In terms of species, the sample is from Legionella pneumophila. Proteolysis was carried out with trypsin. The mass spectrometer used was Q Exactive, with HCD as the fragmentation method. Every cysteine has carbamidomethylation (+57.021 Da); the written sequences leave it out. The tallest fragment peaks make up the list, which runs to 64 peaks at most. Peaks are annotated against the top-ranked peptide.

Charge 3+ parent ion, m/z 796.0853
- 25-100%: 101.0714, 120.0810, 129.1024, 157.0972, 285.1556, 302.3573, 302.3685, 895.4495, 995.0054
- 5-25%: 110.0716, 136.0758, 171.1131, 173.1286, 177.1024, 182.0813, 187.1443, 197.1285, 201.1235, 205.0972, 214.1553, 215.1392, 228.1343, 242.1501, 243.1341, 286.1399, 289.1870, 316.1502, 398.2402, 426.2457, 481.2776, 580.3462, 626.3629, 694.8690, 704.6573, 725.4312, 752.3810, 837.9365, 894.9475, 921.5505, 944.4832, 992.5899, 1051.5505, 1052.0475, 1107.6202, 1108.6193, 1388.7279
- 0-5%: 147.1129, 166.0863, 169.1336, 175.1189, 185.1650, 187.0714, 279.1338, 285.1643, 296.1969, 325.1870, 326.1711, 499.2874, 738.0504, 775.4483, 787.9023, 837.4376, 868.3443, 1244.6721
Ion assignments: [(101.0714, "imm. Q"), (110.0716, "imm. H"), (129.1024, "a2"), (147.1129, "y1"), (157.0972, "b2"), (169.1336, "internal PV-CO"), (171.1131, "internal VA"), (187.0714, "internal AD"), (187.1443, "internal LT-CO"), (197.1285, "internal PV"), (201.1235, "y2-NH3"), (214.1553, "internal QL-CO"), (215.1392, "internal LT"), (228.1343, "internal VQ"), (242.1501, "internal QL"), (285.1556, "b3"), (286.1399, "internal DVA"), (289.1870, "y3"), (296.1969, "internal PVV"), (316.1502, "internal TVD"), (398.2402, "b4"), (426.2457, "y4"), (481.2776, "b5-H2O"), (499.2874, "b5"), (580.3462, "b6-H2O"), (626.3629, "y6"), (694.8690, "y14++"), (725.4312, "y7"), (752.3810, "y15++"), (787.9023, "y16++"), (837.4376, "y17++"), (837.9365, "y17++ iso1"), (894.9475, "y18++"), (895.4495, "y18++ iso1"), (921.5505, "y9"), (944.4832, "y19++"), (992.5899, "y10"), (995.0054, "y20++"), (1051.5505, "y21++"), (1052.0475, "y21++ iso1"), (1107.6202, "y11"), (1244.6721, "y12"), (1388.7279, "y14")]
Interpretation: GVQLTVDVADGSHDAPVVSIHAAK, probability 99%
Intensity explained: 78%
Bond coverage: 18 of 23
From protein: Large ribosomal subunit protein bL25 (rplY, Q5ZS67)
Taxon: Legionella pneumophila
Precursor neutral mass: 2385.234 Da
Residues the ladder does not order: G1-V2, G11-S12, P16-V17, S19-I20